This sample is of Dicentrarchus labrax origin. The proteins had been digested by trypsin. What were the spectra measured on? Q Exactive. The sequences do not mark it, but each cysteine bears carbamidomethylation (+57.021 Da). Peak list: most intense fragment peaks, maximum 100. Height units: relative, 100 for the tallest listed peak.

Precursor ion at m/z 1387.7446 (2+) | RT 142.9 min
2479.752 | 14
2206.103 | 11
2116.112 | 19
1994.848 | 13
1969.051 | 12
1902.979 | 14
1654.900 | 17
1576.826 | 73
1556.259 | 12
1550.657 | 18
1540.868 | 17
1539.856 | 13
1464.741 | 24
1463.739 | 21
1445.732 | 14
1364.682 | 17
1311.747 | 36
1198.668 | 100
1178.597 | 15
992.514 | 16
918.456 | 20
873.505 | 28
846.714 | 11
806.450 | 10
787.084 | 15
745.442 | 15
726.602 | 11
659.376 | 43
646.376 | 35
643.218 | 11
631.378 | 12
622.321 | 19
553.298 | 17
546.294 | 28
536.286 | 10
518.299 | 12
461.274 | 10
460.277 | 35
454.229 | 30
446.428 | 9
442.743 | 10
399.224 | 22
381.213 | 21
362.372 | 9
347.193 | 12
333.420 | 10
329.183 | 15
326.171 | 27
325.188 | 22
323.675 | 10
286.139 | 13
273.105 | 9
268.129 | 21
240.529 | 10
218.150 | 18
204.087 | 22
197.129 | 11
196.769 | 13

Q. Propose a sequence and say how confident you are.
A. SPTLFIFGEKDEVIPLDQVSVLEAK, probability 99%

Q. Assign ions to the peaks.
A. y2 218.150; b3-H2O 268.129; b3 286.139; internal PLD 326.171; y3-H2O 329.183; y3 347.193; b4-H2O 381.213; b4 399.224; internal PLDQ 454.229; y4 460.277; a5 518.299; b5 546.294; internal PLDQV 553.298; a6 631.378; y6 646.376; b6 659.376; y7 745.442; b7 806.450; y8 873.505; b9 992.514; y11 1198.668; y12 1311.747; b12 1364.682; b13-H2O 1445.732; b13 1463.739; b13 13C 1464.741; y14 1539.856; y14 13C 1540.868; b14 1576.826; y15 1654.900; y18 1969.051; y19 2116.112

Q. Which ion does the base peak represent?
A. m/z 1198.668 corresponds to y11, i.e. the last 11 residues (PLDQVSVLEAK), charge 1+.